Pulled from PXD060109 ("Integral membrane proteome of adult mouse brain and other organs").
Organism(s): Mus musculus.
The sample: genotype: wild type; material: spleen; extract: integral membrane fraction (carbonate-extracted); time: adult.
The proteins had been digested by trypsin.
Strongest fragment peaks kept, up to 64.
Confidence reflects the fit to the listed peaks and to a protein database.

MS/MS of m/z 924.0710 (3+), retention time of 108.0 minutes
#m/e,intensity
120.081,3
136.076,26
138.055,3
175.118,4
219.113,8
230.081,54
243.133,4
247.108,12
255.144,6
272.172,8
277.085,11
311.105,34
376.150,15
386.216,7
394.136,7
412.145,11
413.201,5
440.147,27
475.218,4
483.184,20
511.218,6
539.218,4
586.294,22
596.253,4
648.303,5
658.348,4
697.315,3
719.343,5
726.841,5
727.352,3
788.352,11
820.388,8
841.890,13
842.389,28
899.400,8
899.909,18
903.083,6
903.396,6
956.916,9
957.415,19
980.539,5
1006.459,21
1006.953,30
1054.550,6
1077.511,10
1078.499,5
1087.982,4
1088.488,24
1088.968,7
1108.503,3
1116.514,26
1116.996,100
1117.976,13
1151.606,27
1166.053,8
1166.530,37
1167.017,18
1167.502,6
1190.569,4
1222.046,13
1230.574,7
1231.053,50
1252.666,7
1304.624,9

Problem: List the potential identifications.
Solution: YM(ox)EVGYVDDTEFVRFDSDAENPR
Probability correct: 0.99

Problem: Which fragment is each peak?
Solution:
  175.118 y(1)
  272.172 y(2)
  386.216 y(3)
  586.294 y(5)
  788.352 y(7)
  903.396 y(8)
  726.841 y(12)^2
  841.890 y(14)^2
  899.400 y(15)^2
  956.916 y(16)^2
  1006.459 y(17)^2
  1087.982 y(18)^2
  1116.514 y(19)^2
  1166.053 y(20)^2
  1230.574 y(21)^2
  311.105 b(2)
  440.147 b(3)
  539.218 b(4)
  255.144 y(2)-NH3
  1222.046 y(21)-NH3^2
  247.108 b(2)-CH4SO
  376.150 b(3)-CH4SO
  475.218 b(4)-CH4SO
  511.218 a(4)
  120.081 immonium F
  136.076 immonium Y
  899.909 y(15)^2 13C
  957.415 y(16)^2 13C
  1006.953 y(17)^2 13C

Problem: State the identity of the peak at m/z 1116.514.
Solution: The signal at m/z 1116.514 is annotated y(19)^2: the last 19 residues (GYVDDTEFVRFDSDAENPR), charge 2+.

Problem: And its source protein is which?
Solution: H-2 class I histocompatibility antigen, K-B alpha chain (H2-K1, P01901), residues 43 to 65 (not unique: other genes encoding it, 1).

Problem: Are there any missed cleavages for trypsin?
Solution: missed=1; after R14.

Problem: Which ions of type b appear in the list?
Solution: b2, b3 and b4.